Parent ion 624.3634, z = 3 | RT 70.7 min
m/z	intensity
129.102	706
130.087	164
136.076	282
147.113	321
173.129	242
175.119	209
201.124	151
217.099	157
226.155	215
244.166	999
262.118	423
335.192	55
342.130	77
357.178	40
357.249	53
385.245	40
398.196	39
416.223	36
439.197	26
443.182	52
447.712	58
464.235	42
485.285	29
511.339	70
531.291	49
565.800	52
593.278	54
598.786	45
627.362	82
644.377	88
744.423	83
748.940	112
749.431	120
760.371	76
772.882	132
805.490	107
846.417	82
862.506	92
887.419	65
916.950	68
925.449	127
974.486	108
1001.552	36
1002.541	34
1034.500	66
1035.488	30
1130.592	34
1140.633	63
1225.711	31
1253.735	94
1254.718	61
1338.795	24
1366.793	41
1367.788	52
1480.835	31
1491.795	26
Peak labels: [(147.113, "y_1 +K"), (244.166, "y_2 +P"), (357.249, "y_3 +I"), (748.940, "y_13^2+"), (805.490, "y_14^2+ +I"), (862.506, "y_15^2+ +N"), (262.118, "b_2 +FN"), (760.371, "b_6"), (1001.552, "b_8 +IK"), (1130.592, "b_9 +E"), (565.800, "b_9^2+"), (129.102, "y_1-18"), (130.087, "y_1-17"), (226.155, "y_2-18"), (385.245, "internal LGTL")]
Possible peptides:
1. FNINDRIKELGTLIPK (0.99)
Chemical formula: C85H143N23O24
Precursor mass error: +0.4 ppm
Matched intensity: 52%
Precursor neutral mass: 1870.068 Da
Order taken from the database: N4-R6, I7-K8, L10-L13
Probable co-eluting peptide: TPEDTVGTFADRWKFFEETSK [z=4] - y_3 335.192, y_4 464.235, y_5 593.278, y_7 887.419

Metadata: The sample was prepared from Mus musculus. Recorded for this sample: material: nuclear extract; extract: GFP-trap immunoprecipitate. The protease used was trypsin. The spectra come from Q Exactive HF-X, and fragmentation was by HCD.